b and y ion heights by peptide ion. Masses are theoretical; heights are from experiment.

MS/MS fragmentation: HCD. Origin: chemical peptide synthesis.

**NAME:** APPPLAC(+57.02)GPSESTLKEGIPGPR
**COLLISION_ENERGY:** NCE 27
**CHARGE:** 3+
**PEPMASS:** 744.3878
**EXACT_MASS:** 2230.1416
m=169.097 i=26.6 "b2"
m=175.119 i=1.1 "y1"
m=266.150 i=5.5 "b3"
m=426.246 i=6.3 "y4"
m=427.248 i=3.1 "y8++"
m=476.287 i=1.4 "b5"
m=547.324 i=2.0 "b6"
m=577.830 i=1.8 "y11++"
m=596.352 i=4.8 "y6"
m=725.394 i=6.3 "y7"
m=762.904 i=2.7 "y15++"
m=818.406 i=1.0 "b16++"
m=842.920 i=6.1 "y16++"
m=853.489 i=3.9 "y8"
m=878.438 i=5.4 "y17++"
m=934.980 i=2.8 "y18++"
m=983.507 i=27.2 "y19++"
m=1032.033 i=100.0 "y20++"
m=1080.560 i=0.9 "y21++"
m=1378.667 i=1.3 "b14"

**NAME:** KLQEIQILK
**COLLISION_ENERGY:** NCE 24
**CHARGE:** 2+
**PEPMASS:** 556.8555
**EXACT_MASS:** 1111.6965
m=147.113 i=99.0 "y1"
m=242.186 i=62.7 "b2"
m=260.197 i=76.1 "y2"
m=370.245 i=23.1 "b3"
m=370.719 i=30.6 "b6++"
m=373.281 i=21.1 "y3"
m=427.261 i=24.8 "b7++"
m=436.266 i=7.7 "y7++"
m=483.803 i=9.0 "b8++"
m=492.808 i=19.5 "y8++"
m=499.287 i=12.1 "b4"
m=501.340 i=20.5 "y4"
m=612.372 i=15.9 "b5"
m=614.424 i=20.6 "y5"
m=740.430 i=27.6 "b6"
m=743.466 i=31.7 "y6"
m=853.514 i=62.6 "b7"
m=871.525 i=93.8 "y7"
m=966.598 i=55.6 "b8"
m=984.609 i=100.0 "y8"

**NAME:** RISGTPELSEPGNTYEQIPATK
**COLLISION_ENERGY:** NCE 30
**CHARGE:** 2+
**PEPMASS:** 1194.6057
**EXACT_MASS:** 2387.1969
m=147.113 i=2.0 "y1"
m=248.160 i=12.1 "y2"
m=270.192 i=1.1 "b2"
m=319.198 i=2.1 "y3"
m=357.224 i=1.1 "b3"
m=414.246 i=0.9 "b4"
m=416.250 i=100.0 "y4"
m=515.294 i=9.0 "b5"
m=529.334 i=7.1 "y5"
m=657.393 i=3.6 "y6"
m=720.360 i=4.5 "b14++"
m=741.389 i=5.6 "b7"
m=786.436 i=2.2 "y7"
m=801.892 i=1.9 "b15++"
m=854.473 i=7.4 "b8"
m=866.413 i=3.3 "b16++"
m=930.442 i=3.9 "b17++"
m=941.505 i=5.1 "b9"
m=949.499 i=0.9 "y8"
m=986.984 i=3.3 "b18++"
m=987.986 i=1.4 "y18++"
m=1050.547 i=1.3 "y9"
m=1070.548 i=33.8 "b10"
m=1167.600 i=0.7 "b11"
m=1224.622 i=0.9 "b12"
m=1318.664 i=7.2 "y12"
m=1338.665 i=3.6 "b13"
m=1439.713 i=2.3 "b14"
m=1534.738 i=1.1 "y14"
m=1602.776 i=1.7 "b15"
m=1731.818 i=3.7 "b16"
m=1859.877 i=3.0 "b17"
m=1972.961 i=8.3 "b18"
m=1974.965 i=3.0 "y18"

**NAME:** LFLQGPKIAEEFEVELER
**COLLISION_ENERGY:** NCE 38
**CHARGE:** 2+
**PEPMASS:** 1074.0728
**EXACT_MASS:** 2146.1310
m=175.119 i=34.2 "y1"
m=261.160 i=100.0 "b2"
m=304.162 i=6.0 "y2"
m=374.244 i=13.4 "b3"
m=417.246 i=23.5 "y3"
m=502.302 i=2.4 "b4"
m=546.288 i=12.3 "y4"
m=559.324 i=2.8 "b5"
m=613.843 i=1.2 "b11++"
m=645.357 i=25.3 "y5"
m=746.388 i=3.3 "y12++"
m=774.399 i=10.8 "y6"
m=784.472 i=4.5 "b7"
m=794.914 i=7.1 "y13++"
m=823.425 i=6.2 "y14++"
m=887.455 i=2.6 "y15++"
m=897.556 i=6.5 "b8"
m=921.468 i=29.5 "y7"
m=943.997 i=9.8 "y16++"
m=968.593 i=1.1 "b9"
m=1017.531 i=5.9 "y17++"
m=1050.510 i=27.4 "y8"
m=1179.553 i=30.0 "y9"
m=1226.678 i=1.4 "b11"
m=1250.590 i=99.6 "y10"
m=1363.674 i=42.8 "y11"
m=1491.769 i=7.1 "y12"
m=1502.789 i=1.2 "b13"
m=1588.822 i=20.1 "y13"
m=1645.843 i=28.6 "y14"
m=1773.902 i=2.9 "y15"

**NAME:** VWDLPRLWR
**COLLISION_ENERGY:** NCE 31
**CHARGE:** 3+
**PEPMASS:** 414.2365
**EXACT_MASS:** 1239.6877
m=175.119 i=10.1 "y1"
m=286.155 i=2.5 "b2"
m=315.695 i=0.4 "y4++"
m=361.198 i=1.6 "y2"
m=364.222 i=11.8 "y5++"
m=401.182 i=0.3 "b3"
m=420.764 i=86.4 "y6++"
m=474.282 i=3.9 "y3"
m=478.277 i=61.3 "y7++"
m=571.317 i=100.0 "y8++"
m=727.436 i=1.3 "y5"

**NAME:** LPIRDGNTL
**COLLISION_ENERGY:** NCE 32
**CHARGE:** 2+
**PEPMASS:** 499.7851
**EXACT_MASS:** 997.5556
m=132.102 i=35.0 "y1"
m=211.144 i=16.5 "b2"
m=233.150 i=30.0 "y2"
m=347.193 i=11.2 "y3"
m=383.714 i=5.0 "b7++"
m=434.238 i=36.4 "b8++"
m=443.243 i=50.3 "y8++"
m=480.329 i=9.4 "b4"
m=595.356 i=15.3 "b5"
m=652.378 i=5.9 "b6"
m=675.342 i=24.9 "y6"
m=766.421 i=67.7 "b7"
m=788.426 i=39.5 "y7"
m=867.468 i=36.9 "b8"
m=885.479 i=100.0 "y8"

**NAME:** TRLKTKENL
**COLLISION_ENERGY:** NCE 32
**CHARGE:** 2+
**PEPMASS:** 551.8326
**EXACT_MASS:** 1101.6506
m=246.145 i=36.0 "y2"
m=364.742 i=24.2 "b6++"
m=429.264 i=57.4 "b7++"
m=486.285 i=100.0 "b8++"
m=499.335 i=26.7 "b4"
m=728.478 i=56.9 "b6"
m=845.509 i=16.6 "y7"
m=857.520 i=66.7 "b7"

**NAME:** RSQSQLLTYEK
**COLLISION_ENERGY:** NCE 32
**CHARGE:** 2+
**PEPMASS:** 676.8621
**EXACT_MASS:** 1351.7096
m=147.113 i=97.3 "y1"
m=244.140 i=3.2 "b2"
m=276.155 i=66.4 "y2"
m=294.148 i=8.1 "b5++"
m=350.690 i=20.4 "b6++"
m=372.199 i=6.1 "b3"
m=407.233 i=13.7 "b7++"
m=439.219 i=66.7 "y3"
m=457.756 i=47.0 "b8++"
m=459.231 i=7.2 "b4"
m=539.288 i=3.1 "b9++"
m=540.266 i=58.9 "y4"
m=587.290 i=49.5 "b5"
m=603.809 i=2.2 "b10++"
m=653.350 i=21.9 "y5"
m=700.374 i=92.4 "b6"
m=766.435 i=6.0 "y6"
m=813.458 i=90.1 "b7"
m=894.493 i=1.6 "y7"
m=914.505 i=100.0 "b8"
m=981.525 i=2.1 "y8"
m=1077.569 i=55.7 "b9"
m=1196.616 i=3.7 "y10"
m=1206.611 i=75.0 "b10"

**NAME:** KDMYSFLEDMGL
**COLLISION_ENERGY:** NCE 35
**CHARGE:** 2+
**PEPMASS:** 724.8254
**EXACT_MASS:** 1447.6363
m=132.102 i=51.7 "y1"
m=189.123 i=100.0 "y2"
m=244.129 i=19.5 "b2"
m=320.164 i=19.1 "y3"
m=375.170 i=14.6 "b3"
m=435.191 i=5.1 "y4"
m=443.212 i=2.7 "b7++"
m=507.734 i=1.9 "b8++"
m=538.233 i=21.9 "b4"
m=564.233 i=3.2 "y5"
m=565.247 i=1.3 "b9++"
m=625.265 i=16.6 "b5"
m=677.317 i=1.6 "y6"
m=772.333 i=44.9 "b6"
m=885.417 i=28.9 "b7"
m=1014.460 i=14.8 "b8"
m=1129.487 i=61.7 "b9"
m=1260.527 i=3.9 "b10"
m=1317.549 i=3.9 "b11"

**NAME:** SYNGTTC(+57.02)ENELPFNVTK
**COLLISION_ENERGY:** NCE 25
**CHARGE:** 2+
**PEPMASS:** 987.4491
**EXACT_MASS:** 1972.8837
m=147.113 i=3.7 "y1"
m=248.160 i=15.6 "y2"
m=251.103 i=5.4 "b2"
m=347.229 i=6.6 "y3"
m=365.146 i=2.5 "b3"
m=422.167 i=2.8 "b4"
m=461.272 i=7.6 "y4"
m=523.215 i=3.0 "b5"
m=608.340 i=3.2 "y5"
m=624.262 i=1.2 "b6"
m=675.822 i=1.0 "y11++"
m=705.393 i=100.0 "y6"
m=726.345 i=1.4 "y12++"
m=776.869 i=1.0 "y13++"
m=784.293 i=1.0 "b7"
m=805.380 i=2.1 "y14++"
m=818.477 i=15.6 "y7"
m=862.401 i=16.7 "y15++"
m=913.336 i=2.0 "b8"
m=943.933 i=2.0 "y16++"
m=947.520 i=6.7 "y8"
m=1027.379 i=1.4 "b9"
m=1061.563 i=12.7 "y9"
m=1156.421 i=6.6 "b10"
m=1190.605 i=10.1 "y10"
m=1269.505 i=11.1 "b11"
m=1350.636 i=20.0 "y11"
m=1366.558 i=0.6 "b12"
m=1451.683 i=22.5 "y12"
m=1513.626 i=0.9 "b13"
m=1552.731 i=5.3 "y13"
m=1609.753 i=10.2 "y14"
m=1627.669 i=0.4 "b14"
m=1723.796 i=2.5 "y15"
m=1726.738 i=2.3 "b15"
m=1827.785 i=0.5 "b16"